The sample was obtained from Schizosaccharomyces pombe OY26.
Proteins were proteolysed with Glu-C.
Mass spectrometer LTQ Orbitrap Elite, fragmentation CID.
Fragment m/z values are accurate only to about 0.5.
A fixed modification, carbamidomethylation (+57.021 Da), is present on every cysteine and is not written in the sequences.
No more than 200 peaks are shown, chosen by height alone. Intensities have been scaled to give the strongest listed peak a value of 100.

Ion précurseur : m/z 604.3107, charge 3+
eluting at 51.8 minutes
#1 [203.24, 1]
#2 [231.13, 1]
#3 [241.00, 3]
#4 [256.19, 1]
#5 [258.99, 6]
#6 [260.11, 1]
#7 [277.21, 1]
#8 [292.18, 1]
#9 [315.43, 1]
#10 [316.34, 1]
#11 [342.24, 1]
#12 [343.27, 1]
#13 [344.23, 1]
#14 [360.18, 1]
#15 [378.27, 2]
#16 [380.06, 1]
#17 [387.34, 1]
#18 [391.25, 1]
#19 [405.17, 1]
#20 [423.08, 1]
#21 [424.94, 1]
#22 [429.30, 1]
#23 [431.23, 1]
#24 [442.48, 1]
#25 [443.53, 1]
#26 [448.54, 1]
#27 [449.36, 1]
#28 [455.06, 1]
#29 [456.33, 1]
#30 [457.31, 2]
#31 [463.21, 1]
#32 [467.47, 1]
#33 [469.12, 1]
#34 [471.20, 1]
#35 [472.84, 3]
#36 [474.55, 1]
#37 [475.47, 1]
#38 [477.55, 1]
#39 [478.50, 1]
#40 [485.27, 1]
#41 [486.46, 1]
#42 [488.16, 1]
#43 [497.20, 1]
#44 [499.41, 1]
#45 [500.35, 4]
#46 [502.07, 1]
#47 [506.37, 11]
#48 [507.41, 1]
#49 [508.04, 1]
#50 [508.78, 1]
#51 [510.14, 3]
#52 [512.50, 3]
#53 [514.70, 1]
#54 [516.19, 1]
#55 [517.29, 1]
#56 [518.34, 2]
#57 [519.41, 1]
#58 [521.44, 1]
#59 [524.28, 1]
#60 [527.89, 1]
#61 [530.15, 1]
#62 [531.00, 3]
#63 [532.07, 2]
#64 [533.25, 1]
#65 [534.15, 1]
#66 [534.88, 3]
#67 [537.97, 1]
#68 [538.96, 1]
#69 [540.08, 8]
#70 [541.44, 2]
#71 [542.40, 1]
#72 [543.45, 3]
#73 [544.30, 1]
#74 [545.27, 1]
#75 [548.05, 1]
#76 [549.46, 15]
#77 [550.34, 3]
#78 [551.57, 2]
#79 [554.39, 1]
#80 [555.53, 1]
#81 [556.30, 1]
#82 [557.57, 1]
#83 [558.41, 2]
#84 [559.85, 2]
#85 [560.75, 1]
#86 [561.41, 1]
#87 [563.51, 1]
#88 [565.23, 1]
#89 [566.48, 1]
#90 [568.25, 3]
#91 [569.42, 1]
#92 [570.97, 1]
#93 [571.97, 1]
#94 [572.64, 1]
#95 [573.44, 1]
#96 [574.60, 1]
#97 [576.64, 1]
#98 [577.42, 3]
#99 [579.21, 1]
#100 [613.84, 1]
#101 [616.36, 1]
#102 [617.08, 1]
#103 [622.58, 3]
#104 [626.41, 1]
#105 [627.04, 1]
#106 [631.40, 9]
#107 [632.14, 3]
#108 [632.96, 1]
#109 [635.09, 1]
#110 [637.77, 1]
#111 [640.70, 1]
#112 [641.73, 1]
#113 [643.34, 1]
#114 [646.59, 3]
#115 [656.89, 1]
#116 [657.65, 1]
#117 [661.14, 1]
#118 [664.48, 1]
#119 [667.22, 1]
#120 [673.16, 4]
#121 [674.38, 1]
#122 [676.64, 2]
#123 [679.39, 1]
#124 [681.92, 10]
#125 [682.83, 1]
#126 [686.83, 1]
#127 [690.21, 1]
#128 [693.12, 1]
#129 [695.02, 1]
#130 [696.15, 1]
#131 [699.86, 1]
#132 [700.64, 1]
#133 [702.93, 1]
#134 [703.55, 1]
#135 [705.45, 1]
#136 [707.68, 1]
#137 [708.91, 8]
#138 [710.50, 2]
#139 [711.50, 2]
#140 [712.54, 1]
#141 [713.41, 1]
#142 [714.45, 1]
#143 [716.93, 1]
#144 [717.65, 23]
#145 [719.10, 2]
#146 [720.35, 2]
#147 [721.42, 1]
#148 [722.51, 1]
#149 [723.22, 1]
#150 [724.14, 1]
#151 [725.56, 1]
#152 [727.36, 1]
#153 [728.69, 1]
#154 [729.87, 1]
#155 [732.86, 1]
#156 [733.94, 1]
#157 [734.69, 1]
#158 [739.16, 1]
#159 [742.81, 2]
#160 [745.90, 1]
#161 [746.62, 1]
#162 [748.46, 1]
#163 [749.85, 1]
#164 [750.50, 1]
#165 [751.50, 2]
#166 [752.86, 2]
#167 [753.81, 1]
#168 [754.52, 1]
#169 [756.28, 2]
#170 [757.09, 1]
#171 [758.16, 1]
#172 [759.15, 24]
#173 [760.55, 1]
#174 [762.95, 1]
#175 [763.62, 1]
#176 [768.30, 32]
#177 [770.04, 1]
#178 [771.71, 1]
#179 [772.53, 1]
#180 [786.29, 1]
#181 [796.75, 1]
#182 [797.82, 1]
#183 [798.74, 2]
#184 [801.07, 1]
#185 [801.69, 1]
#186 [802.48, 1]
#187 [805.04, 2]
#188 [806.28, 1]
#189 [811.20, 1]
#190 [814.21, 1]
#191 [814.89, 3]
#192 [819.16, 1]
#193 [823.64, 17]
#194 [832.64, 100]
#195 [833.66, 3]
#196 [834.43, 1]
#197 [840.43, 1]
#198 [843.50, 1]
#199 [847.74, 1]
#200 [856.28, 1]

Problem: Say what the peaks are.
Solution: {"378.27": "y3 +TEE", "631.40": "b11^2+", "681.92": "b12^2+ +T", "717.65": "b13^2+ +A", "768.30": "b14^2+ +T", "832.64": "b15^2+ +E", "759.15": "b14-H2O^2+", "823.64": "b15-H2O^2+", "549.46": "b15-H2O^3+"}

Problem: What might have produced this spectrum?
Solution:
- YKINNSKTQLATATEE 99%